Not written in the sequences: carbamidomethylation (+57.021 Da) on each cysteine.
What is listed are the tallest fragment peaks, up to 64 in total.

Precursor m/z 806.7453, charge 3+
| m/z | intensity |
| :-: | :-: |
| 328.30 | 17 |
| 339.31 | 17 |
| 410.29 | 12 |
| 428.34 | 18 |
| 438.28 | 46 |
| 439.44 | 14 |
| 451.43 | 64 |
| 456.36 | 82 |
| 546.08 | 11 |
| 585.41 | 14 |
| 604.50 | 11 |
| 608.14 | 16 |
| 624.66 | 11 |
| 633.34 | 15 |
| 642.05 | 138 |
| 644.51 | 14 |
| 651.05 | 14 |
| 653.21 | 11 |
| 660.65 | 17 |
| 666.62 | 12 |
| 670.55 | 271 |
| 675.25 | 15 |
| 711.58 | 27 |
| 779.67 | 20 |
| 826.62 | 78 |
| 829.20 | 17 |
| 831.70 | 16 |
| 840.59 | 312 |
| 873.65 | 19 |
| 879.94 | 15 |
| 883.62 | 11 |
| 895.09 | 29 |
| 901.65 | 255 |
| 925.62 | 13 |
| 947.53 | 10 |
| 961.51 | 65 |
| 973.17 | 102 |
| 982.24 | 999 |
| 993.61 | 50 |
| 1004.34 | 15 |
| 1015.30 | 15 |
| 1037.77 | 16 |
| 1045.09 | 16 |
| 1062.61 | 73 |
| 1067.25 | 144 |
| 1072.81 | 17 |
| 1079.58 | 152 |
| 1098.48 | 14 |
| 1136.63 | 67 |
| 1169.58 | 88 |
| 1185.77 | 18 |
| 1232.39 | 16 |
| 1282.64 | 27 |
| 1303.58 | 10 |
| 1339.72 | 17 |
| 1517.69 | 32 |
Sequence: GEVGLP[+15.9949]GLSGPVGPP[+15.9949]GNP[+15.9949]GANGLTGAK
P(correct): 40%
Other contenders: GEVGLP[+15.9949]GLSGPVGP[+15.9949]PGNP[+15.9949]GANGLTGAK (35%)
The fragments leave the site open.
Peak annotations (top candidate): b5-H2O at 438.28; b5-H2O M+1 at 439.44; y10++ at 451.43; b5 at 456.36; y14++ at 642.05; y15++ at 670.55; b9 at 826.62; y19++ at 840.59; y10 at 901.65; y22-H2O++ at 973.17; y22++ at 982.24; b12-NH3 at 1062.61; y24++ at 1067.25; b12 at 1079.58; b13 at 1136.63; y14 at 1282.64; b17 at 1517.69

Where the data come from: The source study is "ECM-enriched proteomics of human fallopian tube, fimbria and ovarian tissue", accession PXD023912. Sample origin: Homo sapiens. Digest: trypsin. What were the spectra measured on? Q Exactive. Expect fragment mass errors of up to 0.5 m/z.